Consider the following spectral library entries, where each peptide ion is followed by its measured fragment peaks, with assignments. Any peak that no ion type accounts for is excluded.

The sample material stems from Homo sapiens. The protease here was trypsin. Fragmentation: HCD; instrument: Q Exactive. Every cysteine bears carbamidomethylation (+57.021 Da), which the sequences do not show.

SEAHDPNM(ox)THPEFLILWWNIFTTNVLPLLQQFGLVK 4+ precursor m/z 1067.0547
159.0922	100 imm. W,
1142.6973	70 y(10),
924.9364	64 b(16)++,
1017.9763	42 b(17)++,
868.3937	37 b(15)++,
540.2067	30 b(5),
301.1302	28 WN internal,
811.8516	28 b(14)++,
1255.7821	26 y(11),
571.8525	23 y(10)++,
120.0814	22 imm. F,
817.0570	20 b(20)+++ isotope,
1168.0387	19 b(19)++,
211.1445	16 LP internal,
147.1133	15 y(1),
183.1496	14 LP-CO internal,
1225.0806	12 b(20)++ isotope,
416.2878	12 y(4),
110.0720	12 imm. H,
819.4749	11 y(7),
755.3095	11 b(13)++,
487.2110	11 WWN internal,
216.0983	10 TN internal,
246.1818	10 y(2),
130.0869	10 y(1)-NH3,
932.5587	10 y(8),
816.7224	10 b(20)+++,
425.1791	10 b(4),
249.1238	10 FT internal,
1111.0165	10 b(18)++,
691.4155	9 y(6),
315.1671	9 TNV internal,
563.3595	8 y(5),
324.2290	8 LPL internal,
628.3953	7 y(11)++,
416.2163	7 TTNV internal,
1136.4368	7 b(10),
228.1349	7 NI internal,
452.2878	7 PLLQ internal,
200.1397	7 NI-CO internal,
129.1028	7 y(1)-H2O,
397.1845	7 a(4),
373.1667	6 WW internal,
1224.5792	6 b(20)++,
300.1713	6 LW internal,
253.0935	6 HD internal,
414.2153	6 WNI internal,
214.1190	5 NV internal,
1354.8513	5 y(12),
600.2946	5 LWWN internal
Reliability: confident

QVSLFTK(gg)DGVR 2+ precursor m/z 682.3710
200.1397	100 a(2),
331.2095	77 y(3),
936.4924	74 y(7),
1136.6091	72 y(9),
789.4240	70 y(6),
183.1133	55 SL-H2O internal,
673.3669	37 precursor-H2O++,
228.1347	34 b(2),
210.1240	31 b(2)-H2O,
175.1194	27 y(1),
297.1562	26 b(3)-H2O,
688.3766	26 y(5),
120.0814	23 imm. F,
446.2369	21 y(4),
1049.5754	20 y(8),
173.1289	20 SL-CO internal,
298.1404	17 b(3)-NH3,
411.2237	13 b(4)-NH3,
233.1652	13 LF-CO internal,
315.1666	13 b(3),
211.1082	12 b(2)-NH3,
468.7492	12 y(7)++,
201.1240	11 SL internal,
410.2406	11 b(4)-H2O,
101.0717	11 a(1),
249.1239	9 FT internal,
221.1288	6 FT-CO internal,
261.1607	6 LF internal,
459.7444	6 y(7)-H2O++,
395.2152	5 y(6)++,
918.4818	5 y(7)-H2O,
187.1082	4 VS internal,
1118.5964	4 y(9)-H2O,
516.2885	3 y(8)-H2O++,
525.2932	3 y(8)++
Reliability: confident